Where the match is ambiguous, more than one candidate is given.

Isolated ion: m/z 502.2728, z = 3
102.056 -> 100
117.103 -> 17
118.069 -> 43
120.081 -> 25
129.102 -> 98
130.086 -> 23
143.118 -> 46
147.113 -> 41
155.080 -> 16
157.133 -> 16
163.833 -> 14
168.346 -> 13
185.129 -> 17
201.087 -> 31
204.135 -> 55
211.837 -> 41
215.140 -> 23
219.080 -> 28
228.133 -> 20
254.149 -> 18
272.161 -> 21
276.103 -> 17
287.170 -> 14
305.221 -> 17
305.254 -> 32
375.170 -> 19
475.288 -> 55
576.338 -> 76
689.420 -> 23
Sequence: VQM[Oxidation]AGIEALTGLTGK 0.99
Precursor mass error: -0.1 ppm | Share of listed intensity explained: 61% | Backbone bonds with an ion: 7 of 14 | Source protein: Phasin (PHA-granule associated protein) (phaP4, Q0JZM1) | Residues the ladder does not order: V1-Q2, A4-A8, G11-T13
Peak identities:
- 102.06: immonium E
- 129.10: y1-H2O+
- 130.09: y1-NH3+
- 147.11: y1+
- 204.14: y2+
- 228.13: b2+
- 254.15: internal-LTG-H2O
- 272.16: internal-LTG
- 276.10: internal-M[Oxidation]AG
- 287.17: y3-H2O+
- 375.17: b3+
- 475.29: y5+
- 576.34: y6+
- 689.42: y7+

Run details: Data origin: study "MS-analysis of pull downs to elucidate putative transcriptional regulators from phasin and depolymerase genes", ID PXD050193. Sample: Cupriavidus necator H16. Sample conditions: strain: Re2058/pCB113 (derived from H16); material: promoter pull-down eluate from crude protein extract; medium: mineral salts medium with canola oil and urea; treatment: promoter DNA pull-down. Digestion: trypsin. Run on Q Exactive HF. Fragment peaks have been charge-reduced to 1+ wherever their charge could be determined.